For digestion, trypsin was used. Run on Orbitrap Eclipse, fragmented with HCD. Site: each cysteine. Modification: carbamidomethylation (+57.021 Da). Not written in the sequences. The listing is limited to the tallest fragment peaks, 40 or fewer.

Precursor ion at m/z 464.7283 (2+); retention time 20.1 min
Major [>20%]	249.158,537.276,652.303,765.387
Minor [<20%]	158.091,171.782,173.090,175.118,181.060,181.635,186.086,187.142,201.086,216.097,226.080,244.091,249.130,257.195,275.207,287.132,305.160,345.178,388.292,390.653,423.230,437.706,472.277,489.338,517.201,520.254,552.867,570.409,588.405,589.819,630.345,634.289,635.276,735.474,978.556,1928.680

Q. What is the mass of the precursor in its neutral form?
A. 927.442 Da. Working: subtract the proton mass 1.00728 from the m/z, then multiply by 2.

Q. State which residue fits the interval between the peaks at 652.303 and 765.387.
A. The difference is 113.084, which corresponds to leucine or isoleucine (L/I), residue mass 113.084.

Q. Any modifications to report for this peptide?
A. No.

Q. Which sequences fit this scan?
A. YIDNTFR (prob. 99%)

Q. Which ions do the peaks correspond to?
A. {"y1-17": 158.09, "y1": 175.12, "int NT": 216.10, "a2": 249.16, "y2-17": 305.16, "y3": 423.23, "y4-17": 520.25, "y4": 537.28, "y5-18": 634.29, "y5-17": 635.28, "y5": 652.30, "y6": 765.39}